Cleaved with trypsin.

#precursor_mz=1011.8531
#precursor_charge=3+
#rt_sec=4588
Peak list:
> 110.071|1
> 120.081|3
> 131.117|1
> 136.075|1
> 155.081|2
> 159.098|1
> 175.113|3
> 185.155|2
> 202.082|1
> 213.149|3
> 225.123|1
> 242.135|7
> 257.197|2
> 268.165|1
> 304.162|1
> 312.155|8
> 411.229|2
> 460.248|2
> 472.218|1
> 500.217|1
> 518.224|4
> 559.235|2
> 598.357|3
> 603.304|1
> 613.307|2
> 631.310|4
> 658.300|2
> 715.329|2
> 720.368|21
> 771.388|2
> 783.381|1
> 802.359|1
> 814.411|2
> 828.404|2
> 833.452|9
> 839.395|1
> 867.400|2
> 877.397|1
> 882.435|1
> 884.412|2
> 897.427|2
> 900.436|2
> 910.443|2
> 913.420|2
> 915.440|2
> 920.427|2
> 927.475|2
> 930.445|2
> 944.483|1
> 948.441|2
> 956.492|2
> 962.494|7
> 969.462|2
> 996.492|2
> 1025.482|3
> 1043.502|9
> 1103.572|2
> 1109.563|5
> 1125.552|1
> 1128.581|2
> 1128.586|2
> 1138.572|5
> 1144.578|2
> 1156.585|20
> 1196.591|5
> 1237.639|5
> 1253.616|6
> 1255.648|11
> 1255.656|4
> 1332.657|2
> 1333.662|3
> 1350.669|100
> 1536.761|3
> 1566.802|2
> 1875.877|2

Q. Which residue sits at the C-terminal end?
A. R, that is, arginine.

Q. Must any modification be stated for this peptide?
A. Nope.

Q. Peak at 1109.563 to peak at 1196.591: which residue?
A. gap=87.028; residue=serine (S); residue mass=87.032

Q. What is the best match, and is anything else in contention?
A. LQSLGVTDDNIVLESVPGSFELPYGVER (confidence 0.99)

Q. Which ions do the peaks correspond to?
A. 304.162 (y2); 460.248 (y4); 720.368 (y6); 833.452 (y7); 962.494 (y8); 1109.563 (y9); 1196.591 (y10); 1253.616 (y11); 1350.669 (y12); 1536.761 (y14); 598.357 (b6); 1043.502 (b10); 1156.585 (b11); 1255.656 (b12); 944.483 (y8-H2O); 1332.657 (y12-H2O); 225.123 (b2-NH3); 1025.482 (b10-H2O); 1138.572 (b11-H2O); 1237.639 (b12-H2O); 1566.802 (b15-H2O); 1128.586 (a11); 155.081 (internal PG); 518.224 (internal PGSFE); 631.310 (internal PGSFEL); 120.081 (Imm-F); 136.075 (Imm-Y); 1333.662 (y12-H2O isotope)

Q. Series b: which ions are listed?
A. b6, b10, b11 and b12.

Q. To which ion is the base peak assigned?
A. The signal at m/z 1350.669 is annotated y12: the last 12 residues (PGSFELPYGVER), charge 1+.

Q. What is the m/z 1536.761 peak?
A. The peak at m/z 1536.761 is the ion y14, which here means the last 14 residues (SVPGSFELPYGVER), charge 1+.